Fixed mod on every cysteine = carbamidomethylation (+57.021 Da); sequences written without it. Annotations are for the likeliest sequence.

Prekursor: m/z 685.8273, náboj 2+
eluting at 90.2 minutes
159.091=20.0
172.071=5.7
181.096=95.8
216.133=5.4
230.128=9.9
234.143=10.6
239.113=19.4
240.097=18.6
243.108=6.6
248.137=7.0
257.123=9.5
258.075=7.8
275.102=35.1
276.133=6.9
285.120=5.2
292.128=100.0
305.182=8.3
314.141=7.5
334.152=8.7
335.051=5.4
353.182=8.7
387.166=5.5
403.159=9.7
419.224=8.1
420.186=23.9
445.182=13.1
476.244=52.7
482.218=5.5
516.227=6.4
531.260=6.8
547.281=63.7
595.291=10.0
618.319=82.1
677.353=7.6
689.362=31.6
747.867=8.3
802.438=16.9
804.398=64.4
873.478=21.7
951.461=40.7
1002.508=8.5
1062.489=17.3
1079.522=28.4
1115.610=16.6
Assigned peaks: y2+ +SK 234.143, y3+ +A 305.182, y4+ +N 419.224, y5+ +G 476.244, y6+ +A 547.281, y7+ +A 618.319, y8+ +W 804.398, y9+ +F 951.461, y10+ +Q 1079.522, b2+ +YQ 292.128, b3+ +Q 420.186, y2-H2O+ 216.133, y10-NH3+ 1062.489, y10-H2O++ 531.260, y11-H2O++ 595.291, b2-NH3+ 275.102, b3-NH3+ 403.159, int(GN) 172.071, int(AGN) 243.108, int(QF-CO) 248.137, int(QQ) 257.123, int(QF) 276.133, int(FW) 334.152, imm. W 159.091
Candidates, best first:
- YQQFWAAGNASK (99%)
Precursor error: -1.1 ppm
Cleavages seen: 9 of 11
Precursor neutral mass: 1369.640 Da

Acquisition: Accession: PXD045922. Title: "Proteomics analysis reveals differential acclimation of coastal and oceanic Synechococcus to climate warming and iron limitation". Sample conditions: organism: Synechococcus sp; material: cells; medium: Aquil synthetic seawater. The digesting enzyme was trypsin. The data come from Q Exactive.